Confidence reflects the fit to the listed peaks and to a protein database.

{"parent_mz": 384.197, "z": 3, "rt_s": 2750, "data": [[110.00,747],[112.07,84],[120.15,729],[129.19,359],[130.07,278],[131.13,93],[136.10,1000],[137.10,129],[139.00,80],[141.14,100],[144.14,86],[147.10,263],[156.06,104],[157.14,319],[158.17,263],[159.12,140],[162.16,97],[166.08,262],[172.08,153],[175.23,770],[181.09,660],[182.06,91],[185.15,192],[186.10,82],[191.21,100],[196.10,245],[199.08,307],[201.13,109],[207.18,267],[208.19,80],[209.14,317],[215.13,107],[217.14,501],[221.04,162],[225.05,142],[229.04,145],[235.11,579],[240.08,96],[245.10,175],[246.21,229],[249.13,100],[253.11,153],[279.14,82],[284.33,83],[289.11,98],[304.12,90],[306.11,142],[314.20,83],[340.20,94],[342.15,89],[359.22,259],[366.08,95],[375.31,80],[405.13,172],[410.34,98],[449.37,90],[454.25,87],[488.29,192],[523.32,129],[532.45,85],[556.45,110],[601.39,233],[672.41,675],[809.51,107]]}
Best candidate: DEPHALEIAR (confidence 0.99)
Mods: none; Molecular formula: C49H79N15O17; Monoisotopic mass: 1149.5778 Da; Matched intensity: 32%; Cleavages seen: 8 of 9; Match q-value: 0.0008; Organism: Prymnesium parvum; Measured neutral mass: 1149.569 Da; Order not shown by the fragments: D1-E2
Ions assigned: [(175.23, "y1"), (246.21, "y2"), (359.22, "y3"), (488.29, "y4"), (601.39, "y5"), (672.41, "y6"), (809.51, "y7"), (454.25, "y8++"), (245.10, "b2"), (342.15, "b3"), (240.08, "b4++"), (157.14, "y1-H2O"), (217.14, "a2"), (314.20, "a3"), (110.00, "Imm-H")]

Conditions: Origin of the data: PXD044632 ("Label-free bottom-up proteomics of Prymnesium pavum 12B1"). Derived from Prymnesium parvum. Recorded for this sample: strain: 12B1; material: lyophilized cell pellet; extract: tryptic peptides (urea/SDS lysate). Enzyme: trypsin. The instrument was Orbitrap Fusion, and the fragmentation method was HCD. Low-resolution MS/MS; allow 0.5 m/z on fragment masses.